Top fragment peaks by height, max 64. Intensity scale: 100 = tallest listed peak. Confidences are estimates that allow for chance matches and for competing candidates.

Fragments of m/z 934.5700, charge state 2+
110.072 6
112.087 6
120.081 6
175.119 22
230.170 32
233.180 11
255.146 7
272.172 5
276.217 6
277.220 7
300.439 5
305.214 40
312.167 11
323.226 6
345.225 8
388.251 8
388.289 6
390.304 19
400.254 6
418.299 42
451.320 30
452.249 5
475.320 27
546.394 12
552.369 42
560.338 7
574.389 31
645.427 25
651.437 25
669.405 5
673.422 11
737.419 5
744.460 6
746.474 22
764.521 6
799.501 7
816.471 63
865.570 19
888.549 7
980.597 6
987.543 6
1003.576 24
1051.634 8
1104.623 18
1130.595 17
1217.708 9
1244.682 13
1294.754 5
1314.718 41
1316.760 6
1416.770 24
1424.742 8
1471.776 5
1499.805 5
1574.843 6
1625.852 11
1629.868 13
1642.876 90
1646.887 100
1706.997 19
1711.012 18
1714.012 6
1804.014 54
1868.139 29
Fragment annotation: 418.299 b1, 552.369 y2, 305.214 intact tag, 574.389 b3, 451.320 y1, 1868.139 precursor, 475.320 b2, 651.437 y3, 645.427 b4, 1003.576 b8, 746.474 b5, 390.304 a1, 865.570 y5, 1104.623 b9, 546.394 a3, 1217.708 b10, 1051.634 y7, 888.549 b7, 799.501 b6-H2O, 980.597 y6, 764.521 y4, 1294.754 y10
Proposed sequence: (tmtpro)-IGVATAADTLVTK(tmtpro), 99%
Modifications: a TMTpro tag on the N-terminus and a TMTpro tag on K13 | Calculated monoisotopic mass: 1867.1276 Da | Share of listed intensity explained: 39% | Bonds covered: 12 of 12 | From protein: Palmitoyl-protein thioesterase ABHD10, mitochondrial (ABHD10, Q9NUJ1) | Protein positions: 173-185 | Precursor neutral mass: 1867.125 Da

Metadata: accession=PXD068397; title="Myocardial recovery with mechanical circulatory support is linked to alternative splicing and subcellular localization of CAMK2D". Material from Homo sapiens was analysed. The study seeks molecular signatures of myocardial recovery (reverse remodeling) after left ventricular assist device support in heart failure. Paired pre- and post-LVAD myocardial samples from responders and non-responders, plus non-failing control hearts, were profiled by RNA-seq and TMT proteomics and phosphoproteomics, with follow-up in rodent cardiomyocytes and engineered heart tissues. Heart tissue reduced/alkylated (TCEP, chloroacetamide), SP3 Lys-C/trypsin digestion, TiO2 then Fe-NTA phosphopeptide enrichment, TMTpro labelling, high-pH reversed-phase fractionation into 12 fractions, nanoLC C18 on Q Exactive HF-X, DDA top15 HCD. Digestion protease: trypsin. Acquired on Q Exactive HF-X. Where isotope peaks gave a fragment's charge, it was converted to its singly charged m/z.